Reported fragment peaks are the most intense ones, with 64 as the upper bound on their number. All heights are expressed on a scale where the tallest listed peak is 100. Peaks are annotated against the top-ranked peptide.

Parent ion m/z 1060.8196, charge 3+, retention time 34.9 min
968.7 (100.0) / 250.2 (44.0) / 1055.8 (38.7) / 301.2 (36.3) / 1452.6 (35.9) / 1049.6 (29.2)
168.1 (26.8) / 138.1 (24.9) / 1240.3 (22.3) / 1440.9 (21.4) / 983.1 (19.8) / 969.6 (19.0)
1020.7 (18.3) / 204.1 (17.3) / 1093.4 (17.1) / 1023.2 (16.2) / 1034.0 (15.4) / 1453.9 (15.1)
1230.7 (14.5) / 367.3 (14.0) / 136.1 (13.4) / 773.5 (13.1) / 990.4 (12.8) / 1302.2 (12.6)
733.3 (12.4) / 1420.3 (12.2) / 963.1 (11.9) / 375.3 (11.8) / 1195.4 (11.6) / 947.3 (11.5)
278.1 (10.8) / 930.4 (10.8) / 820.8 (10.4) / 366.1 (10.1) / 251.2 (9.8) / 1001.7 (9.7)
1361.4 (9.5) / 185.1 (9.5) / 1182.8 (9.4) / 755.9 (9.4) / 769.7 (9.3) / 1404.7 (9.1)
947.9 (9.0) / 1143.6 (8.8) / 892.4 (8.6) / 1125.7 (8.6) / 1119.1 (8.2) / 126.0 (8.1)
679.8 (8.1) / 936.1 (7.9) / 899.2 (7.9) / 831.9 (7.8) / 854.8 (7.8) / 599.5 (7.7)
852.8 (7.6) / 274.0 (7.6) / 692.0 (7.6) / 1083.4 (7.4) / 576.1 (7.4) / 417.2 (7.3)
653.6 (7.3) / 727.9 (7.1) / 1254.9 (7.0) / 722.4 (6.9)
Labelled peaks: imm. Y (136.1) | y2 (204.1) | a2 (250.2) | b2 (278.1) | y3 (301.2) | b3 (375.3) | y14 2+ (773.5) | y15 2+ (854.8) | y25 3+ (936.1) | y26 3+ (968.7) | y27 3+ (1023.2) | y10 (1143.6) | y21 2+ (1182.8) | y11 or y22-NH3 2+ (1230.7) | b25 2+ (1440.9) | y26 2+ (1452.6)
Candidate: NYPSLELDKM(ox)AHGYGEESEEERGLEPGK
Match probability: 0.90
Modified residues: oxidation on M10 | Elemental formula: C135H206N36O51S | Calculated monoisotopic mass: 3179.4353 Da | Error: +0.5 ppm | Backbone bonds with an ion: 9 of 27 | Source protein: Secretogranin-1 (CHGB, P05060) | Neutral mass: 3179.437 Da | Order not shown by the fragments: S4-L7, D8-G13, G15-S18, E19-E25, G27-K28

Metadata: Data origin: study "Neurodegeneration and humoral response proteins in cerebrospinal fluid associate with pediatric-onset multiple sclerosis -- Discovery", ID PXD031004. The sample is from Homo sapiens. The sample: material: cerebrospinal fluid; time: first demyelinating attack. Digestion: trypsin. These spectra were measured on Orbitrap Fusion. Fragment masses are of low resolution, good to about 0.5 m/z.